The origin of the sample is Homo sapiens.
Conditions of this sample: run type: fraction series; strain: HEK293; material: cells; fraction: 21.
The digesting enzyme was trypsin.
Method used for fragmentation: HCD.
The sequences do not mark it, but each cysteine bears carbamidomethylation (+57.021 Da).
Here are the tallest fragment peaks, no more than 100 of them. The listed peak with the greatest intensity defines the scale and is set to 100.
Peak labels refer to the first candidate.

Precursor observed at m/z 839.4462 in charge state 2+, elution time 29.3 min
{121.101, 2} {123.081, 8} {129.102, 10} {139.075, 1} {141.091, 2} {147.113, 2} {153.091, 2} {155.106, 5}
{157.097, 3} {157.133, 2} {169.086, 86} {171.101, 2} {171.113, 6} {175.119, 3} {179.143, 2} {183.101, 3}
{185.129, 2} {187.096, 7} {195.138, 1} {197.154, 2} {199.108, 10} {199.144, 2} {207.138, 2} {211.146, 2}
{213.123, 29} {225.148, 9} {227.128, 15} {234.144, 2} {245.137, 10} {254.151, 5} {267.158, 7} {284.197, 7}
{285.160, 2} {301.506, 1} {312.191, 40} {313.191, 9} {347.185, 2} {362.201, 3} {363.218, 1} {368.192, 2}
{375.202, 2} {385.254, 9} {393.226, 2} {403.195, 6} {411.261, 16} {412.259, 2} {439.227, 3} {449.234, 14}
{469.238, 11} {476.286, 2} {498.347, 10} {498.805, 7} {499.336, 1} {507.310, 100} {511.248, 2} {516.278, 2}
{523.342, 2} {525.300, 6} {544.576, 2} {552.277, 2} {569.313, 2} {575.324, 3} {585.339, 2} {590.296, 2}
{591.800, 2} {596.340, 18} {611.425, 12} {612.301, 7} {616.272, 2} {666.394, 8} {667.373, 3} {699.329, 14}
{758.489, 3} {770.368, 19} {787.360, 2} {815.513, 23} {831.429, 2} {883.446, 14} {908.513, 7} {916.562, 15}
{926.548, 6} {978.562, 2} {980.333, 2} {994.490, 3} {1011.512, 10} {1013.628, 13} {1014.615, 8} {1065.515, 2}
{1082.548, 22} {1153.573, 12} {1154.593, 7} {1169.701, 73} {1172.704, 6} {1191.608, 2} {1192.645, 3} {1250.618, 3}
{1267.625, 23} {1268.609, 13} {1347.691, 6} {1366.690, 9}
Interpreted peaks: y1 +K (147.11); y2 +S (234.14); y3 +Q (362.20); y4 +S (449.23); y5 +Y (612.30); y6 +S (699.33); y7 +A (770.37); y8 +L (883.45); y9 +Q (1011.51); y10 +A (1082.55); y11 +A (1153.57); y12 +N (1267.63); y13 +V (1366.69); b2 +[Acetyl]-AV (213.12); b3 +V (312.19); b4 +V (411.26); b5 +N (525.30); b6 +A (596.34); b7 +A (667.37); b9 +QL (908.51); y1-H2O (129.10); y9-NH3 (994.49); y10-NH3 (1065.52); y12-NH3 (1250.62); a2 (185.13); a3 (284.20)
Likeliest peptide: [Acetyl]-AVVVNAAQLASYSQSK - 0.99
Precursor error: +2.7 ppm | Explained intensity: 33% | Source protein: Mitochondrial 2-oxoglutarate/malate carrier protein (SLC25A11, Q02978) | Protein positions: 191-206 | Order not shown by the fragments: A1-V2